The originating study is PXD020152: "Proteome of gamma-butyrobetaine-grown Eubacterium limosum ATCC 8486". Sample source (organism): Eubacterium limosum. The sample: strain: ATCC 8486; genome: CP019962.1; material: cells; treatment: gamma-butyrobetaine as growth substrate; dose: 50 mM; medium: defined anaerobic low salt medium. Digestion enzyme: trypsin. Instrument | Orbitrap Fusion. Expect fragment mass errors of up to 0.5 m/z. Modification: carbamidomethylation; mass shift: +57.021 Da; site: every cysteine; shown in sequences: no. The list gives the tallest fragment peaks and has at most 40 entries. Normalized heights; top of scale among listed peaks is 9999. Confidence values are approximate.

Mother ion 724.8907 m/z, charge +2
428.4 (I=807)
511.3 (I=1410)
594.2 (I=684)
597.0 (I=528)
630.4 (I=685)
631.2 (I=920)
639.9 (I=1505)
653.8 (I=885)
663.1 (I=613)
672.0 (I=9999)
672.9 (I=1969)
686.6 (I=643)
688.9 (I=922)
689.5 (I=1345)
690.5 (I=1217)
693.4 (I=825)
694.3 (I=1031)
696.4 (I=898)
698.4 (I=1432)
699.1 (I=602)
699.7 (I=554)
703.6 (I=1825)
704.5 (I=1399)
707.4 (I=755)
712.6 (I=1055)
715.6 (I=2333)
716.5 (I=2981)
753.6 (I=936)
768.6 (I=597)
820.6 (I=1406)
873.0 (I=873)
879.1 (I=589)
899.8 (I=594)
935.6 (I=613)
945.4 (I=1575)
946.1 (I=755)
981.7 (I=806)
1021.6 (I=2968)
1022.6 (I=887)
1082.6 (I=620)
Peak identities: 511.3 -> y4+ | 820.6 -> y7+ +PLV | 1021.6 -> y9+ +SN | 639.9 -> y12++ +SAV | 696.4 -> y13++ +I | 428.4 -> b5+ | 1022.6 -> y9+ M+1
Ranking:
#1 GISAVSNPLVNSYK (good, 90%)
Modifications: none
Calculated monoisotopic mass: 1447.7671 Da
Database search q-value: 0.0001
Stretches of unproven order: S3-V5, S6-N7, P8-V10, N11-K14